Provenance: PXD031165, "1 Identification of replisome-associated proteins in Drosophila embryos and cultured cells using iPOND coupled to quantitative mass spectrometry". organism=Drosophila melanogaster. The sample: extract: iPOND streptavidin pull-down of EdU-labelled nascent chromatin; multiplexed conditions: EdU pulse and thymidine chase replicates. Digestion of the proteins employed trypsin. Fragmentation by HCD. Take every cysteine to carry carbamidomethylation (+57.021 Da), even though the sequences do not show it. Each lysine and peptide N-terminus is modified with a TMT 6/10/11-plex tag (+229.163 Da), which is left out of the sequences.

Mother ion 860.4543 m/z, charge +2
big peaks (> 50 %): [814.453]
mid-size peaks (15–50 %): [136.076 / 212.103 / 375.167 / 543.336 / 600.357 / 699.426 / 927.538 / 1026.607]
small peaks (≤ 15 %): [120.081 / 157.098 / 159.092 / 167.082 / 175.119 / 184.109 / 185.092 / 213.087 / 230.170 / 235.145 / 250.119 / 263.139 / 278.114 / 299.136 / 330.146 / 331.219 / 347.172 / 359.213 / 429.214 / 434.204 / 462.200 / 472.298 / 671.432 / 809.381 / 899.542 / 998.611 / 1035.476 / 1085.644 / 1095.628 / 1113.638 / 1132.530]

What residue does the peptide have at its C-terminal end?
Aspartate, symbol D.

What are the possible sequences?
ELAGVDLVSPNYVD
Est. probability: 99%

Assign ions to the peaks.
814.453: b6
212.103: int PN
927.538: b7
136.076: imm Y
375.167: int PNY
600.357: b4
1026.607: b8
543.336: b3
699.426: b5
472.298: b2
1113.638: b9
359.213: b1
230.170: whole tag
1095.628: b9-H2O
184.109: int PN-CO
299.136: int SPN
185.092: int SP
671.432: a5
235.145: int YV-CO
167.082: int SP-H2O
462.200: int SPNY
899.542: a7
250.119: int NY-CO
157.098: int GV
278.114: int NY
331.219: a1
998.611: a8
1085.644: a9
263.139: int YV